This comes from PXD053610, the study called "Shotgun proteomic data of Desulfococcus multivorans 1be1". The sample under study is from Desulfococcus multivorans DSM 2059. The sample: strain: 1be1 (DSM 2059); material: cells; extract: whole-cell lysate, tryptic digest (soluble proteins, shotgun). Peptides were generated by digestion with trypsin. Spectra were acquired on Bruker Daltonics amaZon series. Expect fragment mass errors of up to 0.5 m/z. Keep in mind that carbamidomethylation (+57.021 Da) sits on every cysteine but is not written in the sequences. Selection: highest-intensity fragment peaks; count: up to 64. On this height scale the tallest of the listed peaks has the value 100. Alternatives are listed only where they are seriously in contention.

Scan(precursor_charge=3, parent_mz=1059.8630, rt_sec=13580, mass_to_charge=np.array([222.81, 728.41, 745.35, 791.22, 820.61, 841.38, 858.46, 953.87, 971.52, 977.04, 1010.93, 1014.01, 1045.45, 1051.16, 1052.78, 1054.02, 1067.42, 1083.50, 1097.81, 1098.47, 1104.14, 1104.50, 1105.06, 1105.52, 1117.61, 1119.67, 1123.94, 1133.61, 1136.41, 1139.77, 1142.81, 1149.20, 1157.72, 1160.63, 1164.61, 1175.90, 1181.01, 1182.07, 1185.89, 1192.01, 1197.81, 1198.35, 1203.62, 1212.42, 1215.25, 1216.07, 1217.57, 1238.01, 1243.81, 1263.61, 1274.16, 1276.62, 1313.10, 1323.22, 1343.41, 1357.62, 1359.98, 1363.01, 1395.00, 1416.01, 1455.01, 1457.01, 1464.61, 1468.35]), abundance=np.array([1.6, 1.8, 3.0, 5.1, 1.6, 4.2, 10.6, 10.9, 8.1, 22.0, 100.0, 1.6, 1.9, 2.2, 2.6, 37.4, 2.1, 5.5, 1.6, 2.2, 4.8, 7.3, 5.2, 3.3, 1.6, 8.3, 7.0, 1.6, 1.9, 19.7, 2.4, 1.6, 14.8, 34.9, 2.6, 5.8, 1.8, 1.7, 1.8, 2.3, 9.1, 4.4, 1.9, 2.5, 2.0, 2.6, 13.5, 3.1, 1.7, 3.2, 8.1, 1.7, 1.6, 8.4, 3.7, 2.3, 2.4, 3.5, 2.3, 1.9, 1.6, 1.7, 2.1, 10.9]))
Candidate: YSPNAVLIIVSNPLDAMCHVAFETSGFPK, probable
PTMs: only the fixed ones | Calculated monoisotopic mass: 3176.5675 Da | Precursor mass error: -0.1 ppm | Matched intensity: 61% | Protein's organism: Desulfococcus multivorans | Observed mass: 3176.567 Da | Order not fixed by the main ion series: Y1-A5, V6-L7, V10-S11, P13-D15, A16-K29
Fragment annotation:
745.35: b7
791.22: y14++
841.38: b8-NH3
858.46: b8
953.87: y17++
971.52: b9
1010.93: y18++
1054.02: precursor-H2O+++
1104.14: y20++
1139.77: b11-H2O
1157.72: b11
1160.63: y21++
1217.57: y22++
1323.22: y24++